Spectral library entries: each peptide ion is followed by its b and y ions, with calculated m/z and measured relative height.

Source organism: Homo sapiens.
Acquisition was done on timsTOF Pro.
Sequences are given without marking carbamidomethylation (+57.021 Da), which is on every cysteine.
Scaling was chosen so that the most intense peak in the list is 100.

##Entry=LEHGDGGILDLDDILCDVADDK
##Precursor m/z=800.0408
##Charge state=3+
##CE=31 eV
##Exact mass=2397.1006
MZ	int	ion
468.211	100	y8^2
696.322	96	y12^2
822.330	87	y7
1011.478	81	b19^2
868.912	71	b16^2
411.669	69	y7^2
779.368	68	b8
448.204	66	y4
675.812	63	b13^2
810.377	63	y14^2
753.835	61	y13^2
560.785	60	b11^2
935.414	59	y8
618.299	57	b12^2
504.243	56	b10^2
926.425	55	b17^2
377.167	54	y3
892.452	53	b9
975.959	53	b18^2
1350.617	53	b13
666.284	49	b7
662.299	47	y6
547.272	47	y5
732.354	46	b14^2
446.730	43	b9^2
1506.663	38	y13
552.241	31	b5
788.896	31	b15^2
1048.498	31	y9
1463.701	29	b14
1120.563	27	b11
609.263	19	b6
1007.479	16	b10
1278.552	15	y11
$$$$

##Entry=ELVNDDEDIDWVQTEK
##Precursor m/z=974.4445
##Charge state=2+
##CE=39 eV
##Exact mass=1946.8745
MZ	int	ion
243.134	100	b2
905.436	68	y7
505.262	63	y4
604.330	47	y5
1158.480	46	b10
342.202	34	b3
930.369	34	b8
1377.617	25	y11
790.409	23	y6
1606.687	23	y13
815.342	22	b7
1133.547	17	y9
$$$$

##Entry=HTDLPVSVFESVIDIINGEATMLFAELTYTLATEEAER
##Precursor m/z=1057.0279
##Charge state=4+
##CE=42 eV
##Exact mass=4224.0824
MZ	int	ion
656.333	100	b12^2
883.472	90	b16^2
918.453	82	y8
770.388	69	b14^2
734.332	63	y6
563.282	61	b10^2
498.761	60	b9^2
606.798	59	b11^2
805.369	57	y7
1033.526	54	b19^2
1396.695	51	y12
1212.589	50	b11
996.515	45	b9
750.378	43	b7
633.284	36	y5
849.446	31	b8
564.278	27	b5
1283.611	27	y11
1182.564	22	y10
1230.584	17	y22^2
$$$$

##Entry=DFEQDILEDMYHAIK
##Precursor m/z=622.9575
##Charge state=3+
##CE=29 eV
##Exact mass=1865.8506
MZ	int	ion
877.424	100	y7
439.215	65	y7^2
802.885	58	y13^2
503.737	54	y8^2
762.397	51	y6
392.145	44	b3
616.821	44	y10^2
738.364	43	y12^2
560.279	41	y9^2
520.204	38	b4
260.197	37	y2
263.103	36	b2
1119.550	33	y9
748.315	31	b6
468.293	31	y4
674.334	31	y11^2
1006.466	29	y8
1347.661	29	y11
635.231	28	b5
861.399	26	b7
631.356	21	y5
$$$$

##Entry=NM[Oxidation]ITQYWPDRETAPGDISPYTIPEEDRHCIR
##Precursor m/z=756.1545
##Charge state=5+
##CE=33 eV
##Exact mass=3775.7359
MZ	int	ion
713.349	100	y11^2
794.880	91	y12^2
860.393	82	b14^2
843.407	79	y13^2
604.276	69	b5
428.714	67	y6^2
811.867	65	b13^2
1002.960	65	b17^2
767.339	64	b6
448.234	60	y3
741.394	58	y5
476.217	58	b4
886.923	56	y14^2
953.419	55	b7
606.283	49	y9^2
493.235	45	y7^2
856.421	44	y6
946.418	43	b16^2
262.086	42	b2
375.170	39	b3
662.825	35	y10^2
776.348	17	b12^2
1046.476	8	b18^2
$$$$

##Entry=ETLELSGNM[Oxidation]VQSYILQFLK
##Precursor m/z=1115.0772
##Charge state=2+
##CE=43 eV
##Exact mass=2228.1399
MZ	int	ion
407.265	100	y3
473.224	71	b4
673.340	47	b6
730.362	41	b7
844.405	30	b8
1090.509	29	b10
1011.587	28	y8
1238.714	26	y10
$$$$

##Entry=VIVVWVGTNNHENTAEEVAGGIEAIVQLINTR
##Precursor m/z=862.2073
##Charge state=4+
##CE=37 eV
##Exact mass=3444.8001
MZ	int	ion
616.378	100	y5
1156.668	73	y10
312.228	72	b3
956.589	72	y8
946.961	45	b17^2
514.317	34	y9^2
843.505	30	y7
$$$$

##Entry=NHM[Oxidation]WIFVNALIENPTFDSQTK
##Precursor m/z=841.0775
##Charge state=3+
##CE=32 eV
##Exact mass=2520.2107
MZ	int	ion
463.251	100	y4
519.249	95	y9^2
529.747	87	b8^2
944.445	77	b7
565.266	75	b9^2
732.372	69	y13^2
585.224	66	b4
725.346	66	y6
678.350	64	b11^2
462.227	61	y8^2
1242.609	56	b10
583.770	51	y10^2
621.808	50	b10^2
1037.490	47	y9
742.871	46	b12^2
845.376	41	b6
1166.532	40	y10
923.447	39	y8
972.477	37	b16^2
698.308	36	b5
472.726	35	b7^2
1129.525	17	b9
578.278	14	y5
1484.735	6	b12
$$$$

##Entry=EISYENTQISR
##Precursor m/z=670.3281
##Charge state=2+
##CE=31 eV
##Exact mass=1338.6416
MZ	int	ion
718.384	100	y6
243.134	94	b2
330.166	83	b3
503.294	64	y4
1097.522	57	y9
262.151	54	y2
847.427	47	y7
375.235	41	y3
1010.490	39	y8
604.341	37	y5
493.229	30	b4
622.272	21	b5
1078.505	16	b9
$$$$

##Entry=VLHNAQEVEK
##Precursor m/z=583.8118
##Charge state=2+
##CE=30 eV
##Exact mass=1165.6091
MZ	int	ion
703.362	100	y6
663.357	98	b6
350.219	79	b3
891.468	77	b8
817.405	68	y7
$$$$

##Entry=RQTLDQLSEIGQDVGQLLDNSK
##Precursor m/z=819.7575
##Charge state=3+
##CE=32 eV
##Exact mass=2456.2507
MZ	int	ion
874.463	100	y8
637.323	93	y12^2
689.383	86	y6
536.275	85	b9^2
742.871	81	b13^2
576.299	76	y5
941.487	76	b17^2
1184.627	35	b10
685.357	34	b12^2
$$$$

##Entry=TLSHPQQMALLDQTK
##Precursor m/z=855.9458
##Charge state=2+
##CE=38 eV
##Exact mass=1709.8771
MZ	int	ion
792.400	100	b7
994.477	92	b9
919.492	73	y8
439.230	70	b4
604.330	70	y5
664.341	59	b6
1107.562	33	b10
491.246	30	y4
923.440	27	b8
$$$$

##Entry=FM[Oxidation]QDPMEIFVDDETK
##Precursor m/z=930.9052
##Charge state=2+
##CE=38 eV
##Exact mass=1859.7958
MZ	int	ion
853.394	100	y7
295.111	83	b2
538.197	77	b4
607.257	61	y5
766.290	41	b6
966.478	39	y8
1008.417	35	b8
248.160	33	y2
706.325	33	y6
1226.561	32	y10
423.170	30	b3
377.203	25	y3
1095.521	24	y9
492.230	24	y4
1155.485	19	b9
1369.580	18	b11
1254.553	17	b10
635.249	17	b5
895.332	16	b7
1566.699	13	y13
1438.641	9	y12
1323.614	5	y11
$$$$